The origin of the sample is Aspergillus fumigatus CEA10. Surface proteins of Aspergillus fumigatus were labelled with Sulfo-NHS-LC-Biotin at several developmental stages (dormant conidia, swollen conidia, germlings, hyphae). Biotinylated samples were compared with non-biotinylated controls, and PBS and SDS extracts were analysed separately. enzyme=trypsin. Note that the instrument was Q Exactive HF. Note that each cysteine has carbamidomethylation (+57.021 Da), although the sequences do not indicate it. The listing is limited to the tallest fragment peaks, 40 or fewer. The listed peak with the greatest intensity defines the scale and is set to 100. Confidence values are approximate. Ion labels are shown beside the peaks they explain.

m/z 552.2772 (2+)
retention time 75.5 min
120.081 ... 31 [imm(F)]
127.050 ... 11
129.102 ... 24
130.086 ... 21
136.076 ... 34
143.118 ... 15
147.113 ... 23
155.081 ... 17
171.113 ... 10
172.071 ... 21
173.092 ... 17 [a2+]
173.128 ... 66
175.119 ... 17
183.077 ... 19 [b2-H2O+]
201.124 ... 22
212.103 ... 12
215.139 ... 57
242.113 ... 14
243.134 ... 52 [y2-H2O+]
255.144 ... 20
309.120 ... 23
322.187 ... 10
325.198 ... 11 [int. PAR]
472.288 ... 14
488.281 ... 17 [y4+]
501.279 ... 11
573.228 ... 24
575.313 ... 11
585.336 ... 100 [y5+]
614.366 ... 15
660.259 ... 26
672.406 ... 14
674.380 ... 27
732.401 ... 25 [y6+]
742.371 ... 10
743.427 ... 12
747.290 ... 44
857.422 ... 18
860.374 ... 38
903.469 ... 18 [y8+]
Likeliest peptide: EAGNFPARLE
Match probability: 90%
Alternative assignments: none found
PTMs: none
Formula: C48H74N14O16
Precursor mass error: -0.8 ppm
Share of listed intensity explained: 30%
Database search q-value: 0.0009
Taxon: Aspergillus fumigatus
Neutral mass: 1102.540 Da
Order taken from the database: E1-A2, G3-N4, A7-E10